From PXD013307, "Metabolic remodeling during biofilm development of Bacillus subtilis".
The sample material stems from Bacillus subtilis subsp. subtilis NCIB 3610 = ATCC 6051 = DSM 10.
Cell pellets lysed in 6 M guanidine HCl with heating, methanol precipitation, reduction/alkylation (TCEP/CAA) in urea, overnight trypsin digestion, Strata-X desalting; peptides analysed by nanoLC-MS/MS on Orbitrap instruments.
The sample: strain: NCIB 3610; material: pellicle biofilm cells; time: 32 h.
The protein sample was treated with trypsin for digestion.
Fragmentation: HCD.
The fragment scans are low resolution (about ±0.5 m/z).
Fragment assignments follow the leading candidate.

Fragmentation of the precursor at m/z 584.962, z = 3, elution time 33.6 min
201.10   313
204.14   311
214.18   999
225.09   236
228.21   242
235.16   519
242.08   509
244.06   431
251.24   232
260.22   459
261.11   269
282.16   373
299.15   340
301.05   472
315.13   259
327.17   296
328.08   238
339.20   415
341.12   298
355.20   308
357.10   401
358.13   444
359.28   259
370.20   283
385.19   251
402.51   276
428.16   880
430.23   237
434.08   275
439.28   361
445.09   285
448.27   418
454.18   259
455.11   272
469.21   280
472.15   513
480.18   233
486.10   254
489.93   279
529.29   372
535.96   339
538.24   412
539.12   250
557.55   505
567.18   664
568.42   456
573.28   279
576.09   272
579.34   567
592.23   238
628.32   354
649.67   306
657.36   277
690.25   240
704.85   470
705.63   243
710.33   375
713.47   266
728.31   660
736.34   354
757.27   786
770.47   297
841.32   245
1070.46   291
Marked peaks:
b2 214.18
a3 299.15
b3 327.17
y3-NH3 341.12
y3 358.13
y4 445.09
b4 455.11
y9^2+ 535.96
y5 573.28
y10^2+ 592.23
y11^2+ 649.67
y6 710.33
b7 or y13^2+ 770.47
y9 1070.46
Proposed sequence: VNIQDLSC[+57.0215]LHQSPNK - firm, 99%
PTMs: carbamidomethylation on C8; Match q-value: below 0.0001; From protein: Uncharacterized transferase YtoA (ytoA, O34696); Protein's organism: Bacillus subtilis; Observed mass: 1751.864 Da; Order taken from the database: V1-N2, S7-L9, P13-K15